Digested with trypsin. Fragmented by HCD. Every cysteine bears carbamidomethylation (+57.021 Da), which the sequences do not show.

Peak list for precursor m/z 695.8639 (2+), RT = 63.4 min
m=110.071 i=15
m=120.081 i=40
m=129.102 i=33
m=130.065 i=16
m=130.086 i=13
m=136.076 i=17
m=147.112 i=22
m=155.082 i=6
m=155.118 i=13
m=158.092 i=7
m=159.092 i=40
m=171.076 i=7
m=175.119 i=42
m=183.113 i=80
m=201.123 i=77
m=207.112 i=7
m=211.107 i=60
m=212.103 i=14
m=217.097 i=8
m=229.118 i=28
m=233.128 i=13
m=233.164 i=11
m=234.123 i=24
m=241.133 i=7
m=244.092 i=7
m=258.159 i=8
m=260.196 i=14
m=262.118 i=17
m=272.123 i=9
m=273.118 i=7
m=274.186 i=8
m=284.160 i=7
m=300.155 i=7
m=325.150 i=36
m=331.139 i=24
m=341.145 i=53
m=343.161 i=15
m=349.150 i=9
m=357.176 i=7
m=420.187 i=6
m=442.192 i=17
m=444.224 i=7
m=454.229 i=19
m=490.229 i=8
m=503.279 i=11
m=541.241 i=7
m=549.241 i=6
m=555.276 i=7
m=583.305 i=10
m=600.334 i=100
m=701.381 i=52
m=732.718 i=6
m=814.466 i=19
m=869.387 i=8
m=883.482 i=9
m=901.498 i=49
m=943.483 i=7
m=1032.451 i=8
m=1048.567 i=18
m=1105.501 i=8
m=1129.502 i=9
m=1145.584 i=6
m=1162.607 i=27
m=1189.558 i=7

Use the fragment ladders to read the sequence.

The precursor is at m/z 695.8639, its charge is 2+, and its neutral mass is 1389.713 Da.

y series, C-terminal residue first, counted from water plus a proton (19.018):
y1 147.112: +128.094 = K
y2 260.196: +113.084 = L/I
y4 503.279: +243.083 = possibly D + Q, or E + N, or G + W
y5 600.334: +97.055 = P
y6 701.381: +101.047 = T
y7 814.466: +113.085 = L/I
y8 901.498: +87.032 = S
y9 1048.567: +147.069 = F
y10 1162.607: +114.040 = N
From the end of the y ladder to the whole peptide (MH+): 228.11 = possibly D + L/I, or E + V

For the b series, read from the N-terminus and start from a proton (1.007):
b2 229.118: +228.111 = possibly D + L/I, or E + V, or M + P
b3 343.161: +114.043 = N
b4 490.229: +147.068 = F

Putting the steps together: <gap 228.111>NFSLTP<gap 243.083>LK. This is not a full sequence. L is written for L/I.

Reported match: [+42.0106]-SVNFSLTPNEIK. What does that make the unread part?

228.111 = [+42.0106]-SV (calculated 228.111)
243.083 = NE (calculated 243.086)
Peptide mass: 1389.714 Da (calculated).

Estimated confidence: confident
Fragment annotation: 120.081 Imm-F, 129.102 y1-H2O, 130.086 y1-NH3, 147.112 y1, 201.123 a2, 211.107 b2-H2O, 212.103 internal PN, 229.118 b2, 234.123 internal NF-CO, 244.092 internal NE, 260.196 y2, 262.118 internal NF, 325.150 b3-H2O, 331.139 internal NFS-H2O, 341.145 internal PNE, 343.161 b3, 349.150 internal NFS, 357.176 internal NEI, 442.192 internal TPNE, 454.229 internal PNEI, 490.229 b4, 503.279 y4, 583.305 y5-NH3, 600.334 y5, 701.381 y6, 814.466 y7, 883.482 y8-H2O, 901.498 y8, 1048.567 y9, 1145.584 y10-NH3, 1162.607 y10